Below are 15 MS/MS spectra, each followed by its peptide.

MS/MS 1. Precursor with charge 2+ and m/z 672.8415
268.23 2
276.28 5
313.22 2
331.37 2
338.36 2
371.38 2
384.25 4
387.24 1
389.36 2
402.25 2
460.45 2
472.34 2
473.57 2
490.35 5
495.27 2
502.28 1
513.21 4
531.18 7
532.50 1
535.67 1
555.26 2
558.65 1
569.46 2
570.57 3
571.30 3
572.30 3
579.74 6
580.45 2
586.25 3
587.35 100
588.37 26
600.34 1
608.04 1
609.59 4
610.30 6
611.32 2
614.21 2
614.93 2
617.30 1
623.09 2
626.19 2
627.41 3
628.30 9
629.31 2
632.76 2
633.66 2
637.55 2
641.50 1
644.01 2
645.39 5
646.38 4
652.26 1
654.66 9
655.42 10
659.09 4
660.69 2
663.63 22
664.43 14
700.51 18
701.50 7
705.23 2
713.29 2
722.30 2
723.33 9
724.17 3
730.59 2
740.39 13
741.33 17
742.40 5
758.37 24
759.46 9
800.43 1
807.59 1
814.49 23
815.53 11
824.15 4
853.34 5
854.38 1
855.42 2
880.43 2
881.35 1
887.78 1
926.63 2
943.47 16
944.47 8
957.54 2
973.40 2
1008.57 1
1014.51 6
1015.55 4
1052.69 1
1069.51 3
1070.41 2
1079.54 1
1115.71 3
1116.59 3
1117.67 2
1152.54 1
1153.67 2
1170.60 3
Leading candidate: ADGSAENLPTLTR
ID confidence: 99%
Fragment matches: 276.28 y2; 384.25 b5-H2O; 389.36 y3; 402.25 b5; 490.35 y4; 513.21 b6-H2O; 531.18 b6; 587.35 y5; 588.37 y5 13C; 628.30 b7-NH3 or y12-H2O^2; 645.39 b7; 663.63 precursor-H2O^2; 700.51 y6; 701.50 y6 13C; 740.39 b8-H2O; 741.33 b8-NH3; 742.40 b8-NH3 13C; 758.37 b8; 759.46 b8 13C; 814.49 y7; 815.53 y7 13C; 855.42 b9; 943.47 y8; 944.47 y8 13C; 1014.51 y9; 1015.55 y9 13C; 1069.51 b11; 1070.41 b11 13C; 1170.60 b12

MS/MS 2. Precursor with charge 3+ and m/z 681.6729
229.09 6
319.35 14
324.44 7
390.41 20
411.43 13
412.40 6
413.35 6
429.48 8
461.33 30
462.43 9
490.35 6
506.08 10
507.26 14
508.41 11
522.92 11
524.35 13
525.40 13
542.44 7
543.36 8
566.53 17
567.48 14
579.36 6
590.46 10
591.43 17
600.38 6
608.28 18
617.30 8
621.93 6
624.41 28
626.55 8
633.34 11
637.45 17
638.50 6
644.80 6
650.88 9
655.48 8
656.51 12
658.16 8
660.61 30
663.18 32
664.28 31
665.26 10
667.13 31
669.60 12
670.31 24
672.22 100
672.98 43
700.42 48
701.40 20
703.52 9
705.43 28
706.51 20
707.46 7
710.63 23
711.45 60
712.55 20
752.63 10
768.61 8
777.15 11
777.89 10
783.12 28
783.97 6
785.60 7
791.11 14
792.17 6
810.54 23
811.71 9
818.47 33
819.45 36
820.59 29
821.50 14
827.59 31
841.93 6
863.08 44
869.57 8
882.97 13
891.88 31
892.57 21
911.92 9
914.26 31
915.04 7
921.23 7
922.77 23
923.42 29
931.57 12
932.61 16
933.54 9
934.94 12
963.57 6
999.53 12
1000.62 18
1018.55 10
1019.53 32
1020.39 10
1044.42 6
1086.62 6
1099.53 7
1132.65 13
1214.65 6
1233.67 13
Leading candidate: VVGFSPIPAMSM[Oxidation]VSYAAGSR
ID confidence: 98%
Fragment matches: 319.35 y3; 390.41 y4; 461.33 y5; 462.43 y5 13C; 490.35 b5; 522.92 y10^2; 579.36 y11-H2O^2; 617.30 b12^2; 624.41 y6; 667.13 b13^2; 672.22 y13^2; 700.42 b7; 701.40 b7 13C; 710.63 b14^2; 711.45 y7; 712.55 y7 13C; 768.61 y15-H2O^2; 783.12 b15-H2O^2; 810.54 y8; 811.71 y8 13C; 818.47 b16-H2O^2; 827.59 b16^2; 863.08 b17^2; 891.88 b18^2; 934.94 b19^2; 963.57 y19-H2O^2; 999.53 b10; 1044.42 y10; 1086.62 b11; 1233.67 b12

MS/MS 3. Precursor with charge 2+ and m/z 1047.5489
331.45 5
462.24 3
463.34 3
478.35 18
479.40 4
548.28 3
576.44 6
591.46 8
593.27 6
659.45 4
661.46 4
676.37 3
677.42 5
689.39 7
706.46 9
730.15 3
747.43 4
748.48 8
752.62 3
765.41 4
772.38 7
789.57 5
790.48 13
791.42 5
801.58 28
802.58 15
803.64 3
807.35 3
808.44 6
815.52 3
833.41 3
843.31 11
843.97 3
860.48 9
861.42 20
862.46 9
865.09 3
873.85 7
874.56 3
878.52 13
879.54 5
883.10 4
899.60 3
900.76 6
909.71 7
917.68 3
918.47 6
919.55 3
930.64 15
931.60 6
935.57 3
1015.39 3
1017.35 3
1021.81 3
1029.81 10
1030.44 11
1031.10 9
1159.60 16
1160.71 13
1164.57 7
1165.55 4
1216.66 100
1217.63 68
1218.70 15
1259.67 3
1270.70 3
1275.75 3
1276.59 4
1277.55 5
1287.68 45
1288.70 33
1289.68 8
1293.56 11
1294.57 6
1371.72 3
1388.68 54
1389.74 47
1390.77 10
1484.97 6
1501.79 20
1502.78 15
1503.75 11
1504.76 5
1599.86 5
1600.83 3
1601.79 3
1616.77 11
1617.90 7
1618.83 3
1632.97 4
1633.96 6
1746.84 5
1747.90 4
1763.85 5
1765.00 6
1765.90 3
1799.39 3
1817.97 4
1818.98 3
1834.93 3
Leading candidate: YLANMLTAGNDEPIIFALK
ID confidence: 99%
Fragment matches: 462.24 b4; 478.35 y4; 479.40 y4 13C; 591.46 y5; 593.27 b5; 689.39 b6-NH3; 706.46 b6; 790.48 b7-NH3; 791.42 b7-NH3 13C; 801.58 y7; 802.58 y7 13C; 807.35 b7; 860.48 b8-H2O; 861.42 b8-NH3; 862.46 b8-NH3 13C; 878.52 b8; 879.54 b8 13C; 918.47 b9-NH3; 919.55 b9-NH3 13C; 930.64 y8; 931.60 y8 13C; 935.57 b9; 1159.60 y10; 1160.71 y10 13C; 1164.57 b11; 1165.55 b11 13C; 1216.66 y11; 1217.63 y11 13C; 1270.70 y12-NH3; 1276.59 b12-NH3; 1287.68 y12; 1288.70 y12 13C; 1293.56 b12; 1294.57 b12 13C; 1371.72 y13-NH3; 1388.68 y13; 1389.74 y13 13C; 1501.79 y14; 1502.78 y14 13C; 1503.75 b14; 1504.76 b14 13C; 1599.86 b15-NH3; 1600.83 b15-NH3 13C; 1616.77 b15; 1617.90 b15 13C; 1632.97 y15; 1763.85 b16; 1765.00 b16 13C; 1834.93 b17

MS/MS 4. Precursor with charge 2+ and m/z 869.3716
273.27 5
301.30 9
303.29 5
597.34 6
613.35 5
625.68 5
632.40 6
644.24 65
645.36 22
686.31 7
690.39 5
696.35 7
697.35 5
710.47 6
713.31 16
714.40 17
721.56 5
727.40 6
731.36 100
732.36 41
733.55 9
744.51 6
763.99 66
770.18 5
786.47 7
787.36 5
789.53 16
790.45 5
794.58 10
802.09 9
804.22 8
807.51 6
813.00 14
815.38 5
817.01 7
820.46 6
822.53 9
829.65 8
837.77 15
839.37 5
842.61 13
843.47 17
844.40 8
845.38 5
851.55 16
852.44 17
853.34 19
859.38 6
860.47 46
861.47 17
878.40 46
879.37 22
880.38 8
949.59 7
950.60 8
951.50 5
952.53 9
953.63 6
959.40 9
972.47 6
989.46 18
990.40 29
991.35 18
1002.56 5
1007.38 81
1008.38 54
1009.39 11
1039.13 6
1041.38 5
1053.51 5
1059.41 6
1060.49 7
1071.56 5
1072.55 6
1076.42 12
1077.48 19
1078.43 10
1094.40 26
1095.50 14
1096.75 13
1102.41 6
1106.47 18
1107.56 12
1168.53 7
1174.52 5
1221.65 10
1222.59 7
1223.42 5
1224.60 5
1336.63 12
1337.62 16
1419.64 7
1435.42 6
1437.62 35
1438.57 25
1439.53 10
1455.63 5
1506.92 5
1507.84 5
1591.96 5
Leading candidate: NWTDDVEFSPEDAGR
ID confidence: 99%
Fragment matches: 303.29 y3; 644.24 y6; 645.36 y6 13C; 713.31 b6-H2O or y7-H2O; 714.40 b6-NH3 or y7-NH3; 731.36 y7; 732.36 y7 13C; 860.47 precursor-H2O^2; 878.40 y8; 879.37 y8 13C; 989.46 y9-H2O or b8-H2O; 990.40 b8-NH3 or y9-NH3; 1007.38 y9 or b8; 1076.42 b9-H2O; 1077.48 b9-NH3; 1078.43 b9-NH3 13C; 1094.40 b9; 1095.50 b9 13C; 1106.47 y10; 1107.56 y10 13C; 1174.52 b10-NH3; 1221.65 y11; 1222.59 y11 13C; 1336.63 y12; 1419.64 y13-H2O; 1435.42 b12; 1437.62 y13; 1438.57 y13 13C

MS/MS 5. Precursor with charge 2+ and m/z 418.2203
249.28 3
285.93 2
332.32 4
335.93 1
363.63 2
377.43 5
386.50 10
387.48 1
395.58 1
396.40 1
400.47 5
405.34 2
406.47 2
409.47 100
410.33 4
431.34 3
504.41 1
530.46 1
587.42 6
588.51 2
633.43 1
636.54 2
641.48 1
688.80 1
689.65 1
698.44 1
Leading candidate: M[Oxidation]TGVVANK
ID confidence: 99%
Fragment matches: 249.28 b2; 332.32 y3; 377.43 a4; 409.47 precursor-H2O^2; 431.34 y4; 587.42 y6; 588.51 y6 13C

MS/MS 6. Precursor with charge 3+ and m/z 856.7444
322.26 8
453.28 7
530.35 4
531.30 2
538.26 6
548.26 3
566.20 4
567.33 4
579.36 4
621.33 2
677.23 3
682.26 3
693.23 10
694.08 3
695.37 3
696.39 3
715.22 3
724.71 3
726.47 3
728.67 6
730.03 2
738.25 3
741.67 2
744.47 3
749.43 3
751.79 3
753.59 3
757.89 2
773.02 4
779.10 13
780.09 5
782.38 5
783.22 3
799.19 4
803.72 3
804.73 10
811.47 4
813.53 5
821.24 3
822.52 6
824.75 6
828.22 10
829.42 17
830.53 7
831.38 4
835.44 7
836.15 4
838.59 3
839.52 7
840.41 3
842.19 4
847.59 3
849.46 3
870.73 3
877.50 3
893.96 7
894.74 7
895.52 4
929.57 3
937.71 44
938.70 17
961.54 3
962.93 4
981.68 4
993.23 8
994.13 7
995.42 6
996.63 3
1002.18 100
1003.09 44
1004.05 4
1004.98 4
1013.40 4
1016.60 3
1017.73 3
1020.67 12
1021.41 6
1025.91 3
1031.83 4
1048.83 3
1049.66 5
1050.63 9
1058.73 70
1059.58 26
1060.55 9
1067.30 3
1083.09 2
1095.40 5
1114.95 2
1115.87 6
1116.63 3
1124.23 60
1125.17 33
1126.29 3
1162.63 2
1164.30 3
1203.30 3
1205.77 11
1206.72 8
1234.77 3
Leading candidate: TGYMIESMVTAVVHNIEDM[Oxidation]INGK
ID confidence: 99%
Fragment matches: 322.26 b3; 453.28 b4; 693.23 y12^2 or y6; 695.37 b6; 779.10 y14^2; 782.38 b7; 783.22 b7 13C; 822.52 y7; 828.22 y15^2; 937.71 y17^2; 993.23 y18-H2O^2; 1002.18 y18^2; 1058.73 y19^2; 1124.23 y20^2; 1205.77 y21^2

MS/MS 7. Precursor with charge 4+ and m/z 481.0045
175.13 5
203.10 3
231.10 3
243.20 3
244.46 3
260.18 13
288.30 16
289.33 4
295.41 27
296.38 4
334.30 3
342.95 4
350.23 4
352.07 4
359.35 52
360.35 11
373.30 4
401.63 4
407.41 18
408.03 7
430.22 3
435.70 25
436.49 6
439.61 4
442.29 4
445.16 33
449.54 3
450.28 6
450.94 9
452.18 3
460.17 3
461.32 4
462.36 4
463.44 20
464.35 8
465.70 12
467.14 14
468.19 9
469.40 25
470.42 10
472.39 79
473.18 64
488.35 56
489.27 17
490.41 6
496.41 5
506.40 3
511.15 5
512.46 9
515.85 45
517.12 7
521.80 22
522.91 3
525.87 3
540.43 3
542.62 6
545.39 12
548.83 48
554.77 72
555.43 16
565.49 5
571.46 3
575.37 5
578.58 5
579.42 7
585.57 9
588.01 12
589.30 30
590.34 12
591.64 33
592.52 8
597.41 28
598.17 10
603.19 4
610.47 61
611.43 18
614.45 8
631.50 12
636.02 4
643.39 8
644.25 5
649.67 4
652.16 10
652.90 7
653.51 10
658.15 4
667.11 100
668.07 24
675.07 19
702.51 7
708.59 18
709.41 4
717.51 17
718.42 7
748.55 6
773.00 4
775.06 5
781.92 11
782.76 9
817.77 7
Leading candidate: MQLSISGHHLDITEAIR
ID confidence: 99%
Fragment matches: 175.13 y1; 260.18 b2; 288.30 y2; 295.41 y5^2; 359.35 y3; 360.35 y3 13C; 373.30 b3; 445.16 b12^3; 465.70 y8^2; 488.35 y4; 489.27 y4 13C; 545.39 a5 or b15^3; 554.77 y15^3; 555.43 b5-H2O; 589.30 y5; 590.34 y5 13C; 610.47 b11^2; 631.50 y11^2; 667.11 b12^2; 675.07 y12^2; 702.51 y6; 708.59 b13-H2O^2; 717.51 b7 or b13^2; 781.92 b14^2

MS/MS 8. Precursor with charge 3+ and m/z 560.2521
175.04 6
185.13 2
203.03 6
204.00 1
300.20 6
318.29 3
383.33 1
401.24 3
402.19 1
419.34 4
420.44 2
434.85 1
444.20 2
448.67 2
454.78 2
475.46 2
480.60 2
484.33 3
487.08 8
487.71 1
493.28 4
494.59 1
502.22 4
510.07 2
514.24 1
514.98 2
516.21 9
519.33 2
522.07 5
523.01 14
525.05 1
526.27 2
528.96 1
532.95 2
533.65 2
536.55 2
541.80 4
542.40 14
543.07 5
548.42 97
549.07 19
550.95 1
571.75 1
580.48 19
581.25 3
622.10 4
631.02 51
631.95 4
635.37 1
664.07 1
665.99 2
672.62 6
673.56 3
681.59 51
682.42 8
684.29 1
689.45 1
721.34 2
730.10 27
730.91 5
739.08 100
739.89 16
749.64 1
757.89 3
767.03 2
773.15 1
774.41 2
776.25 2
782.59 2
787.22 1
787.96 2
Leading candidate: DSDTTDGTHTNIHHK
ID confidence: 99%
Fragment matches: 175.04 a2; 185.13 b2-H2O; 203.03 b2; 487.08 y13-H2O^3; 502.22 b5-H2O; 516.21 b10^2 or y4-H2O; 523.01 y9^2; 580.48 y10^2; 631.02 y11^2; 681.59 y12^2; 730.10 y13-H2O^2; 739.08 y13^2; 767.03 b14^2

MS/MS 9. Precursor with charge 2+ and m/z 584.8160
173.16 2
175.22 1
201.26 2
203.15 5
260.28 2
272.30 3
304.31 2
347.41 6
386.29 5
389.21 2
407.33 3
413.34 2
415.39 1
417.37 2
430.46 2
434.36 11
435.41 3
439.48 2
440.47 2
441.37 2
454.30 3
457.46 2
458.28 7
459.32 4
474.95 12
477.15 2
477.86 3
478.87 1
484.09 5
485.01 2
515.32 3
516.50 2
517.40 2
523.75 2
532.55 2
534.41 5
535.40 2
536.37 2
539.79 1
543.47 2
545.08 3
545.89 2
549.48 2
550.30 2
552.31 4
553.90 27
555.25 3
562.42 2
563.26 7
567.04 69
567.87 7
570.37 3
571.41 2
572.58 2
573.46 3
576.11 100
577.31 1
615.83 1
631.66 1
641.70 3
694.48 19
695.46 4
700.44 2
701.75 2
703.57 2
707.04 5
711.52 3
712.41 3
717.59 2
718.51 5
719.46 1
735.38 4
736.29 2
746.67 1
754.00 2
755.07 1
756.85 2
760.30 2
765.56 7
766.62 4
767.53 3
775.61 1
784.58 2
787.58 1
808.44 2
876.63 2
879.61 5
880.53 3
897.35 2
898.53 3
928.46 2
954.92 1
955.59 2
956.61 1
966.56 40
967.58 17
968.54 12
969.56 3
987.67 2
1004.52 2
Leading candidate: TTSNALFSSIK
ID confidence: 99%
Fragment matches: 203.15 b2; 260.28 y2; 347.41 y3; 386.29 b4-H2O; 417.37 y4-NH3; 434.36 y4; 435.41 y4 13C; 458.28 b5-NH3; 474.95 y9-H2O^2; 570.37 b6-H2O; 576.11 precursor-H2O^2; 694.48 y6; 695.46 y6 13C; 735.38 b7; 765.56 y7; 766.62 y7 13C; 879.61 y8; 880.53 y8 13C; 966.56 y9; 967.58 y9 13C; 1004.52 b10-H2O

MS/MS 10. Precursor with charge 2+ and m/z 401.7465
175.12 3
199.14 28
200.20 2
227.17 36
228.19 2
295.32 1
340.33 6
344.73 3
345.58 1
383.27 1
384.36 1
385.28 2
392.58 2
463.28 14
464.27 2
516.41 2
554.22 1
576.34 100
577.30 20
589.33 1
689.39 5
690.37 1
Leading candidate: ILLGAMGK
ID confidence: 90%
Fragment matches: 199.14 a2; 227.17 b2; 340.33 b3; 463.28 y5; 464.27 y5 13C; 576.34 y6; 577.30 y6 13C; 689.39 y7; 690.37 y7 13C

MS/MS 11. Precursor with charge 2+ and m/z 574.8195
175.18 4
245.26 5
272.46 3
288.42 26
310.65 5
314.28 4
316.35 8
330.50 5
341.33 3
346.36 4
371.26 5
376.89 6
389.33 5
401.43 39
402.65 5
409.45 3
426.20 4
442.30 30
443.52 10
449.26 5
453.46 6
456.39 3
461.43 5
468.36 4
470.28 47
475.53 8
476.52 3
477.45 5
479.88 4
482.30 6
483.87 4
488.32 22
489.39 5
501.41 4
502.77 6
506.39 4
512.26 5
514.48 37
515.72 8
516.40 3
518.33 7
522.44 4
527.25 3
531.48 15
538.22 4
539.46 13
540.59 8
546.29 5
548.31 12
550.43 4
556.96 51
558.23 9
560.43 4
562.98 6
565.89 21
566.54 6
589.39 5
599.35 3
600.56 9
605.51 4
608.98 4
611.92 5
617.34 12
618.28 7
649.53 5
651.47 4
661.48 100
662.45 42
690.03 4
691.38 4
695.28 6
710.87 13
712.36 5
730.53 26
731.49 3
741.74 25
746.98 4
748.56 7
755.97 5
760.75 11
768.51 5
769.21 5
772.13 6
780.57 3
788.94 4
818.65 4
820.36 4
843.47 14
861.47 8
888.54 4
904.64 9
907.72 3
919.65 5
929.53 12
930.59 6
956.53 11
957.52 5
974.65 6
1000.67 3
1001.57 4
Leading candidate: EDSGVFLLIR
ID confidence: 99%
Fragment matches: 175.18 y1; 245.26 b2; 288.42 y2; 314.28 b3-H2O; 371.26 b4-H2O; 389.33 b4; 401.43 y3; 470.28 b5-H2O; 488.32 b5; 489.39 b5 13C; 514.48 y4; 565.89 precursor-H2O^2; 617.34 b6-H2O; 661.48 y5; 662.45 y5 13C; 730.53 b7-H2O; 731.49 b7-H2O 13C; 760.75 y6; 843.47 b8-H2O; 861.47 b8; 904.64 y8; 956.53 b9-H2O; 957.52 b9-H2O 13C; 974.65 b9

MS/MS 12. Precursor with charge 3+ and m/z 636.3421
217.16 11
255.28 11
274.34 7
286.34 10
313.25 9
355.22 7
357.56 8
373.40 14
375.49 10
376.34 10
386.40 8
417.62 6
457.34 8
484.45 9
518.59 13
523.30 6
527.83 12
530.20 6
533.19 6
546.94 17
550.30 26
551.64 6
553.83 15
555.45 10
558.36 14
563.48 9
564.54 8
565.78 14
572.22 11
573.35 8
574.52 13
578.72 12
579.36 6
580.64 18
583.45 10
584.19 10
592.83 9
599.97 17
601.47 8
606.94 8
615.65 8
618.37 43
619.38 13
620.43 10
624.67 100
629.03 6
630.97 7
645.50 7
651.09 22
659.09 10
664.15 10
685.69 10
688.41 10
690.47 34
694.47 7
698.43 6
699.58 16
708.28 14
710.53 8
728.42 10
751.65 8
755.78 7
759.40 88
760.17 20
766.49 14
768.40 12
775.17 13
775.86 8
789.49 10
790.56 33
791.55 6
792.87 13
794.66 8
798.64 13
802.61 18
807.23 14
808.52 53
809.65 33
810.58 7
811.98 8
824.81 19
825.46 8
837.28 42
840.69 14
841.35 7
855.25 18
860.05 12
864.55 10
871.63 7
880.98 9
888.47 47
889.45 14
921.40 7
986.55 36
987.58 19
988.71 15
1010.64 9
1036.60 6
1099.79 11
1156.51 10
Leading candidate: TDGVTVDLANIGTSGFVIK
ID confidence: 99%
Fragment matches: 217.16 b2; 274.34 b3; 355.22 b4-H2O; 373.40 b4; 376.34 y7^2; 518.59 y10^2; 550.30 b11^2; 553.83 y11^2; 563.48 y5; 688.41 b7; 751.65 y7; 775.17 b16^2; 808.52 y8; 809.65 y8 13C; 824.81 b17^2; 880.98 b18^2; 921.40 y9; 986.55 b10; 987.58 b10 13C; 1099.79 b11; 1156.51 b12

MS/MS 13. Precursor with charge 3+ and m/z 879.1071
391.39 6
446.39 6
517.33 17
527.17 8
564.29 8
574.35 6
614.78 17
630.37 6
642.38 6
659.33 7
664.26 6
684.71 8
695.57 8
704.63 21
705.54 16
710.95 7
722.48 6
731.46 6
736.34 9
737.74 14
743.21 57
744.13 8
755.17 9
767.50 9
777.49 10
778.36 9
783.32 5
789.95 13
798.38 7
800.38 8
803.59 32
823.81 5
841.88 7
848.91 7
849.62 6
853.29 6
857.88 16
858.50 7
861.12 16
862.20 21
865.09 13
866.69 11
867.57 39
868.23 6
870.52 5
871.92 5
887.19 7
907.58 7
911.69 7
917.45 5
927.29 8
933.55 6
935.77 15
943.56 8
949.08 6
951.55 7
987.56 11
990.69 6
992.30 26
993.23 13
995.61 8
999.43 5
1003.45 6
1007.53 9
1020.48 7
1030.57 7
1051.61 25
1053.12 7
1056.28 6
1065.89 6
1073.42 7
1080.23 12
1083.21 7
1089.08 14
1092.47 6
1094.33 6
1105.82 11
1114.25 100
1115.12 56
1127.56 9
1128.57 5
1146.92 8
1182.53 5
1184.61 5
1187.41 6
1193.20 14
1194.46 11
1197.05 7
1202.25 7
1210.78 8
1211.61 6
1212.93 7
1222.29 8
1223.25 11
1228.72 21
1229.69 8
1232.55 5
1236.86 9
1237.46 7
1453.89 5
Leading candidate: IVNVTKGDDANTPQYEIM[Oxidation]IGDVAR
ID confidence: 90%
Fragment matches: 517.33 y5; 527.17 b5; 564.29 b11^2; 614.78 b12^2; 630.37 y6; 704.63 y12^2; 737.74 y20^3; 755.17 y13^2; 777.49 y7; 995.61 b10-H2O; 1003.45 b18^2; 1105.82 y20^2; 1127.56 b11; 1128.57 b11 13C; 1182.53 y10; 1222.29 b23-H2O^2; 1228.72 b12; 1229.69 b12 13C; 1453.89 b14

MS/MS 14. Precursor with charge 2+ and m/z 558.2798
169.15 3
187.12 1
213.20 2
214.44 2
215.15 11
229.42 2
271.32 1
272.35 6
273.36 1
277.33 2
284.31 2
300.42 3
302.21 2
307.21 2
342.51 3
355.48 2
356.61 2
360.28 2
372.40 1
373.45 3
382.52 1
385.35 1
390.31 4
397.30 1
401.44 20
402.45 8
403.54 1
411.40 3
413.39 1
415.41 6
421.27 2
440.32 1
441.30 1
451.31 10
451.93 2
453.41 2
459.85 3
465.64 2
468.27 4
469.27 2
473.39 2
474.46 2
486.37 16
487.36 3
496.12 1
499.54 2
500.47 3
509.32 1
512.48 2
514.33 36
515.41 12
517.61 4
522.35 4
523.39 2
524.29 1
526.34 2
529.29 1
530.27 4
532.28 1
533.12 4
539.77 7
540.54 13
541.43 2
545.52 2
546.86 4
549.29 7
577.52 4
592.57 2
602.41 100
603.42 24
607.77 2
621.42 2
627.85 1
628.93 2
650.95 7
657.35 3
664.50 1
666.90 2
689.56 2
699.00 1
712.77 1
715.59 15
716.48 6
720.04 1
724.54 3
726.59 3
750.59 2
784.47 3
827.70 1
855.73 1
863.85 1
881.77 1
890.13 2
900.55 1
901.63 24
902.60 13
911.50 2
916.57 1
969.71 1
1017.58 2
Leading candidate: VDWIPDWGK
ID confidence: 95%
Fragment matches: 215.15 b2; 390.31 y3; 401.44 b3; 402.45 b3 13C; 451.31 y7^2; 486.37 a4; 514.33 b4; 515.41 b4 13C; 602.41 y5; 603.42 y5 13C; 715.59 y6; 716.48 y6 13C; 726.59 b6; 901.63 y7; 902.60 y7 13C

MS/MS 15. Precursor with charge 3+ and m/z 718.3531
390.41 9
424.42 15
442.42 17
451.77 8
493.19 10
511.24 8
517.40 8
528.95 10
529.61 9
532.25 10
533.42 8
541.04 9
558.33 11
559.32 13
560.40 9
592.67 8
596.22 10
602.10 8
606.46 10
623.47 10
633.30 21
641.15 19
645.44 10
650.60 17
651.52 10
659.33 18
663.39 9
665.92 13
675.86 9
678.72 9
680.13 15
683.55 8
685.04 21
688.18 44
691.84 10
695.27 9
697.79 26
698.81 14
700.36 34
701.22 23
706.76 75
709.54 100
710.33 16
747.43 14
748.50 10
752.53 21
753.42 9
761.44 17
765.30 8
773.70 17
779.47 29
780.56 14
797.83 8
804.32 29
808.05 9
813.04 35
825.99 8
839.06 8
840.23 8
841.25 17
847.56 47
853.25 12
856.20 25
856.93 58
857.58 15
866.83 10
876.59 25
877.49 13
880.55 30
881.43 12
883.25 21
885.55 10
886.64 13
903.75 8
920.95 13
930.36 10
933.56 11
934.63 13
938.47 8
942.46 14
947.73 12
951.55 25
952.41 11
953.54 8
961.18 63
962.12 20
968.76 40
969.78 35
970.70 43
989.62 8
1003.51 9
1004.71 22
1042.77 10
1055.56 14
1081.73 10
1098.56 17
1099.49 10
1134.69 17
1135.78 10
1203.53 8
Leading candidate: TIGGISPDSNLM[Oxidation]ATFDEGIAK
ID confidence: 99%
Fragment matches: 442.42 b5; 511.24 b6-H2O; 517.40 y5; 592.67 b12-H2O^2; 602.10 b12^2; 606.46 y11^2; 663.39 y12^2; 688.18 b14^2; 706.76 y13^2; 761.44 b15^2 or y7-H2O; 779.47 y7; 780.56 y7 13C; 813.04 y15^2; 880.55 y8; 881.43 y8 13C; 942.46 b10; 951.55 y9; 952.41 y9 13C; 961.18 y19-H2O^2; 968.76 b19^2; 1055.56 b11; 1098.56 y10; 1099.49 y10 13C

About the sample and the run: Species listed for the study: Bathymodiolus thermophilus and Bathymodiolus azoricus. Sample conditions: material: gill tissue. Cleaved with trypsin. Expect fragment mass errors of up to 0.5 m/z.